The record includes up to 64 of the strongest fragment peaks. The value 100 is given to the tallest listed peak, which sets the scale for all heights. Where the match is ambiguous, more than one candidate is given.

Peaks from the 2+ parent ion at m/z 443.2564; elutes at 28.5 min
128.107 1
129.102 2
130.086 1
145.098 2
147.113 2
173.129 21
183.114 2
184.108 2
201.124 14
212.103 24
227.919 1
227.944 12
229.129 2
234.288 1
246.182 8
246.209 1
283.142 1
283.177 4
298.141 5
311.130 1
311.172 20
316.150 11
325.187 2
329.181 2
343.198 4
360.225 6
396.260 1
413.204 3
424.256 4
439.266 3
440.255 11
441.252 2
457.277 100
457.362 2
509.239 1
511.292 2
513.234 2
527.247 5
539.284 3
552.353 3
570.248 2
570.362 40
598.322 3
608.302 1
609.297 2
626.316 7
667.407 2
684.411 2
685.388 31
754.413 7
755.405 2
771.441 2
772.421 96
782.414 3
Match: ISN[+0.9840]LPNVK, very strong
Mods: deamidation on N3
Calculated mass: 884.4967 Da
Intensity explained: 85%
Bonds covered: 7 of 7
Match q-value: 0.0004
Observed mass: 884.498 Da
Stretches of unproven order: none
Labelled peaks: 147.113 is y1, 246.182 is y2, 360.225 is y3, 457.277 is y4, 570.362 is y5, 685.388 is y6, 343.198 is y6^2+, 772.421 is y7, 201.124 is b2, 316.150 is b3, 129.102 is y1-H2O, 130.086 is y1-NH3, 439.266 is y4-H2O, 440.255 is y4-NH3, 754.413 is y7-H2O, 183.114 is b2-H2O, 298.141 is b3-H2O, 173.129 is a2, 184.108 is internal PN-CO, 212.103 is internal PN, 311.172 is internal PNV, 325.187 is internal LPN, 413.204 is internal SN[+0.9840]LP, 424.256 is internal LPNV

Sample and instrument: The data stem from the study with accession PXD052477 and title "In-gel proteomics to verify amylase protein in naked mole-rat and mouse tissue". The study's record names Mus musculus and Heterocephalus glaber. Sample details: extract: in-gel tryptic digest. The enzyme used for digestion was trypsin. MS2 spectra: HCD, acquired on Orbitrap Exploris 480.